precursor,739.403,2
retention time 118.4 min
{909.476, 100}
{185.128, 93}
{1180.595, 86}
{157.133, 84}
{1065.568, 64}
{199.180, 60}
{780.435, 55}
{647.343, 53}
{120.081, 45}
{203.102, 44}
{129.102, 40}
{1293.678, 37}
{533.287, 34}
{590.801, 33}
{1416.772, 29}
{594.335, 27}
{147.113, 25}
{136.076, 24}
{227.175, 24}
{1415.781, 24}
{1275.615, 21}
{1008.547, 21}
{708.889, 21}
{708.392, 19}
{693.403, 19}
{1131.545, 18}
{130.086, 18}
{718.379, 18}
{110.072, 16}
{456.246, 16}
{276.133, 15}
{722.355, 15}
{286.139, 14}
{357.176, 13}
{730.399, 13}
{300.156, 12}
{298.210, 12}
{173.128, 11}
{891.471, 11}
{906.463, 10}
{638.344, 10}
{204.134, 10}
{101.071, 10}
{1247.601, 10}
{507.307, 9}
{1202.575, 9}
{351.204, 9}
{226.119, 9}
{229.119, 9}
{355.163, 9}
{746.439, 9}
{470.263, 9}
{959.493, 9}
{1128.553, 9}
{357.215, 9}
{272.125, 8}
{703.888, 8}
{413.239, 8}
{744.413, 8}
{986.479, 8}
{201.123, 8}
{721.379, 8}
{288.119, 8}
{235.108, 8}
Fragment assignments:
  120.081 Imm-F
  129.102 y_1-H2O
  130.086 y_1-NH3
  147.113 y_1
  157.133 a_2
  185.128 b_2
  199.180 II-CO internal
  201.123 ID-CO internal
  204.134 y_2
  227.175 II internal
  229.119 ID internal
  272.125 DGV internal
  286.139 IDG internal
  298.210 b_3
  351.204 y_3
  413.239 b_4
  470.263 b_5
  507.307 y_4
  533.287 y_10++
  590.801 y_11++
  594.335 y_5
  647.343 y_12++
  693.403 y_6
  703.888 y_13++
  730.399 prec-H2O++
  780.435 y_7
  891.471 y_8-H2O
  909.476 y_8
  1008.547 y_9
  1065.568 y_10
  1180.595 y_11
  1293.678 y_12
ID: AIIDGVESVSRFGK, probability 99%
Calculated monoisotopic mass: 1476.7936 Da | Explained intensity: 70% | Bond coverage: 13 of 13 | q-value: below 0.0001 | Taxon: Homo sapiens | Precursor neutral mass: 1476.791 Da | Order taken from the database: none

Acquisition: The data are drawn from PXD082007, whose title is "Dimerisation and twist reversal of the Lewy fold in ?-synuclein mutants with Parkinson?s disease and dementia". Taxon: Homo sapiens. The sample: material: brain; extract: sarkosyl-insoluble fraction; clinical group: Parkinson's disease; method: label-free LC-MS/MS, Q Exactive Plus. Digest: trypsin. Fragmentation type: HCD.